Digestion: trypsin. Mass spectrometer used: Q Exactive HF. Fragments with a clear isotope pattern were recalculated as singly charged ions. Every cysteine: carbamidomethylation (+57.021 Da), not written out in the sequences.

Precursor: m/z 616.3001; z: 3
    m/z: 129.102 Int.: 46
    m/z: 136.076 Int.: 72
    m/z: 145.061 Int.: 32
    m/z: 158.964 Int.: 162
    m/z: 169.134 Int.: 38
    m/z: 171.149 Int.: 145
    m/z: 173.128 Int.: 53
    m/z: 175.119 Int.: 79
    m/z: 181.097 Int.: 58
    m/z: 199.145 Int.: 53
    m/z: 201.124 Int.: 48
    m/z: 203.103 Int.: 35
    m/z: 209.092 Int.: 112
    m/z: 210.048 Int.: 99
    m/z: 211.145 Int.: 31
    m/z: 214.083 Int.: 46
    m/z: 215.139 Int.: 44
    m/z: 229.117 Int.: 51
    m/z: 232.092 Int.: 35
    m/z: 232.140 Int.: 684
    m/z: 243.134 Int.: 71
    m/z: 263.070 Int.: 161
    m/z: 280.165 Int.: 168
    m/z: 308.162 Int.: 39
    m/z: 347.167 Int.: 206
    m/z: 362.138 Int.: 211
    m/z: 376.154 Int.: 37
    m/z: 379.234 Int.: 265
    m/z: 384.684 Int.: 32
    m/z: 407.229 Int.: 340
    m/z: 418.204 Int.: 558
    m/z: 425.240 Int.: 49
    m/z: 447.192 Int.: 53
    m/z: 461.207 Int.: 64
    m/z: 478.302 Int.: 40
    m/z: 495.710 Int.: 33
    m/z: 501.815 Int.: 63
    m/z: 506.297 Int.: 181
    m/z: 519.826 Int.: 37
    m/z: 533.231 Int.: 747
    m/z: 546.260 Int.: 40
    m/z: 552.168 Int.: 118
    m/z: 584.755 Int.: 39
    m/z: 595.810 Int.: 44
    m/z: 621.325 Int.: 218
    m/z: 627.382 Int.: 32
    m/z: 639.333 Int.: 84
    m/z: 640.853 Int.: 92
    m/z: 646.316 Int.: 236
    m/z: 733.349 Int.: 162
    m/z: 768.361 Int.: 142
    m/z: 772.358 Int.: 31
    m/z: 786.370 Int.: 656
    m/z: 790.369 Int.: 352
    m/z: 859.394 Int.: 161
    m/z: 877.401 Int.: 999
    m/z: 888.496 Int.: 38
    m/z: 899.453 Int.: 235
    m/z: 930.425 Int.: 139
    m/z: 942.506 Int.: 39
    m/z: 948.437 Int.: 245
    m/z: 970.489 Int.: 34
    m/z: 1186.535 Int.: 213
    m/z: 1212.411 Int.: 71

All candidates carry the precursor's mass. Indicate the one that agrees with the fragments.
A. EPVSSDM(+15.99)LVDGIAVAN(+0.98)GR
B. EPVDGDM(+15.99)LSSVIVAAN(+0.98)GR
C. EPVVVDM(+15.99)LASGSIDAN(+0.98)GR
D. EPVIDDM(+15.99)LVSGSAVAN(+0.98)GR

Choice C (EPVVVDM(+15.99)LASGSIDAN(+0.98)GR). Series b and y, matched ions: 4 for A, 4 for B, 15 for C and 4 for D.

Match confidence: almost certain, 99%
Marked peaks:
y1 +R	175.119
y2 +G	232.140
y3 +N(+0.98)	347.167
y4 +A	418.204
y5 +D	533.231
y6 +I	646.316
y7 +S	733.349
y8 +G	790.369
y9 +S	877.401
y10 +A	948.437
b4	425.240
b6 +VD	639.333
b7 +M(+15.99)	786.370
b8 +L	899.453
b9 +A	970.489
y8-H2O	772.358
y9-H2O	859.394
y10-H2O	930.425
b2-H2O	209.092
b3-H2O	308.162
b4-H2O	407.229
b5-H2O	506.297
b6-H2O	621.325
b7-H2O	768.361
internal SG	145.061
internal VV-CO	171.149
internal SI-CO	173.128
internal VV	199.145
internal SI	201.124
internal SGS-H2O	214.083
internal ID	229.117
internal SGS	232.092
internal DM(+15.99)	263.070
internal VDM(+15.99)	362.138
internal DM(+15.99)L	376.154
internal DM(+15.99)LA	447.192
internal VVDM(+15.99)	461.207